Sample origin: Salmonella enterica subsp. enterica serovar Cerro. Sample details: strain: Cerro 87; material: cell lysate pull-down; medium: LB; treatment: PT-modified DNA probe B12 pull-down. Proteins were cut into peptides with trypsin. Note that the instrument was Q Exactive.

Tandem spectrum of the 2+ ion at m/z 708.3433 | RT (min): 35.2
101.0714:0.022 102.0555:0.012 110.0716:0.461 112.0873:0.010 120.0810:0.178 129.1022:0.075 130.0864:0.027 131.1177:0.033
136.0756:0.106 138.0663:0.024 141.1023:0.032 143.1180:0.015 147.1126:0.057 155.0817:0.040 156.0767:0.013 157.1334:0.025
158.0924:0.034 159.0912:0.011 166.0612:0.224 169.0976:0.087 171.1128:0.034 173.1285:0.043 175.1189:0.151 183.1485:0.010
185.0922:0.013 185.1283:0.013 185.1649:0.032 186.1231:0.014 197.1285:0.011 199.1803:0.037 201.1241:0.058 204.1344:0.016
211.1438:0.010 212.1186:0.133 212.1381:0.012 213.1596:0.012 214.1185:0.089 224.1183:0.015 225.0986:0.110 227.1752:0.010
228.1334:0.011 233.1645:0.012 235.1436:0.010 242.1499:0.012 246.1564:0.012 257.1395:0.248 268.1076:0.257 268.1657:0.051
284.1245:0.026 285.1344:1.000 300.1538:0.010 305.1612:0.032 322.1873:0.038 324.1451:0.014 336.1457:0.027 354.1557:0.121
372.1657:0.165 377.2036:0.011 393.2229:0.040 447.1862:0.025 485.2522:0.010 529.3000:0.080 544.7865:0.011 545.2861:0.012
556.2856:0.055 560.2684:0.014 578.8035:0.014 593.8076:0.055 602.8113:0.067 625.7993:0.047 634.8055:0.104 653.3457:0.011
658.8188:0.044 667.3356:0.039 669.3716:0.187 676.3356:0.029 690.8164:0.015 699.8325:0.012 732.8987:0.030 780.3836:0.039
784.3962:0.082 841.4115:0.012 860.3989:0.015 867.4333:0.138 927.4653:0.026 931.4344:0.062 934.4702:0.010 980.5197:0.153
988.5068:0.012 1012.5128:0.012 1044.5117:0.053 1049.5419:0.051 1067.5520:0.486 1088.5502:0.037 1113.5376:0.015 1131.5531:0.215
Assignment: FHSIM(ox)DIYAFR 99%
Elemental formula: C66H94N16O17S | Calculated monoisotopic mass: 1414.6704 Da | Measured neutral mass: 1414.672 Da | Order taken from the database: none
Peaks accounted for:
mz,ion
175.1189,y1
322.1873,y2
393.2229,y3
556.2856,y4
669.3716,y5
784.3962,y6
931.4344,y7
1044.5117,y8
1131.5531,y9
634.8055,y10²⁺
285.1344,b2
372.1657,b3
485.2522,b4
860.3989,b7
158.0924,y1-NH3
305.1612,y2-NH3
867.4333,y7-CH4SO
980.5197,y8-CH4SO
1067.5520,y9-CH4SO
1113.5376,y9-H2O
602.8113,y10-CH4SO²⁺
625.7993,y10-H2O²⁺
354.1557,b3-H2O
257.1395,a2
699.8325,precursor-NH3²⁺
173.1285,int SI-CO
201.1241,int SI
225.0986,int HS
110.0716,imm(H)
112.0873,imm(R-NH3)
120.0810,imm(F)
136.0756,imm(Y)